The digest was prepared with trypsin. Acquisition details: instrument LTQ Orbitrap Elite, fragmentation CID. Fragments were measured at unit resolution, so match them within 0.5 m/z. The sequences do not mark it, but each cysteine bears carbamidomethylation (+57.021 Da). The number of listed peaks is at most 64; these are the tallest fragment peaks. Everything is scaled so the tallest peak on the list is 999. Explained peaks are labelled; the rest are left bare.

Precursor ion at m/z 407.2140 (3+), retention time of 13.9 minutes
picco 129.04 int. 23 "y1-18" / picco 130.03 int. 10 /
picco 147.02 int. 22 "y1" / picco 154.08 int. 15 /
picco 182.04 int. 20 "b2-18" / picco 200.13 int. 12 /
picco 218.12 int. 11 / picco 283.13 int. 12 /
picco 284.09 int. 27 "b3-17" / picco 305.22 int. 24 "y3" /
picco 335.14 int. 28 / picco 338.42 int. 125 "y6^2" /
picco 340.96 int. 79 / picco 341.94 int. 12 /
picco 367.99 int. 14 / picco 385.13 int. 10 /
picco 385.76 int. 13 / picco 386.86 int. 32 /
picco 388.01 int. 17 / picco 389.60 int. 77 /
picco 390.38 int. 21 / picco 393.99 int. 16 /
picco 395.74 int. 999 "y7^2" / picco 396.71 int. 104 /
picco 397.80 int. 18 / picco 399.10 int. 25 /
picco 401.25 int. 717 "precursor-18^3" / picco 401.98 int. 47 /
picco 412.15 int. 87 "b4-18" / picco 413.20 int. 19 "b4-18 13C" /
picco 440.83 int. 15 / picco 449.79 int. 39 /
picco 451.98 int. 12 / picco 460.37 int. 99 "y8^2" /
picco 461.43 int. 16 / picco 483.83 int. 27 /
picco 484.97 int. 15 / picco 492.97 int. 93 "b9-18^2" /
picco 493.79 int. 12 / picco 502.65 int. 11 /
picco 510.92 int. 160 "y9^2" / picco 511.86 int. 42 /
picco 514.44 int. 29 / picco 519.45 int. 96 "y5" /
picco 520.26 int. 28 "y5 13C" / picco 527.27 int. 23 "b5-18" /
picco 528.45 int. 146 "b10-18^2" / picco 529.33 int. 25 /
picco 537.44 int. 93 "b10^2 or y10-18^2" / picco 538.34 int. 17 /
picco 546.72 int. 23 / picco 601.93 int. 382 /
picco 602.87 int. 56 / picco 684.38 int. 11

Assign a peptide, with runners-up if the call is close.
1) QATEDRLTSAK (99%)

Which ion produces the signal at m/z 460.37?
The m/z 460.37 peak is y8^2, meaning the last 8 residues (EDRLTSAK), charge 2+.

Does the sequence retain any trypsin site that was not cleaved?
Number missed: 1, directly after R6.

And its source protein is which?
Histone acetyltransferase p300 (EP300, Q09472), residues 1489 to 1499; number of other genes with the same peptide: 1.